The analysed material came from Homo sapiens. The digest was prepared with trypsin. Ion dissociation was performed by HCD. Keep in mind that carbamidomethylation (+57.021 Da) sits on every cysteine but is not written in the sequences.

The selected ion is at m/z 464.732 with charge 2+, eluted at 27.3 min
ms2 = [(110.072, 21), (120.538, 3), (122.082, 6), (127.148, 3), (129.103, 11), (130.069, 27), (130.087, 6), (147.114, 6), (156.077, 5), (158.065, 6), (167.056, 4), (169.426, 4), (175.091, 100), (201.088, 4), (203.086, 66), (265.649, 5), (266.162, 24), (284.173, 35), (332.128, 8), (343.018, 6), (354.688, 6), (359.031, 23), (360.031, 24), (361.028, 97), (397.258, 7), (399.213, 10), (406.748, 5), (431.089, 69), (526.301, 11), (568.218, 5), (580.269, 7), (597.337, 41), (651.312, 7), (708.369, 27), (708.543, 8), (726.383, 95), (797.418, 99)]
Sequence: MAEAELHK, almost certain, 99%
PTMs: none
Chemical formula: C39H65N11O13S
Theoretical neutral mass: 927.4484 Da
Explained intensity: 65%
Source protein: PALM2-AKAP2 fusion protein (PALM2AKAP2, Q9Y2D5)
Neutral mass: 927.449 Da
What each peak is: 110.072: H immonium; 129.103: y1-H2O+; 130.087: y1-NH3+; 147.114: y1+; 175.091: a2+; 201.088: internal AE; 203.086: b2+; 266.162: y2-H2O+; 284.173: y2+; 332.128: b3+; 354.688: y6-H2O++; 397.258: y3+; 399.213: y7++; 526.301: y4+; 597.337: y5+; 708.369: y6-H2O+; 726.383: y6+; 797.418: y7+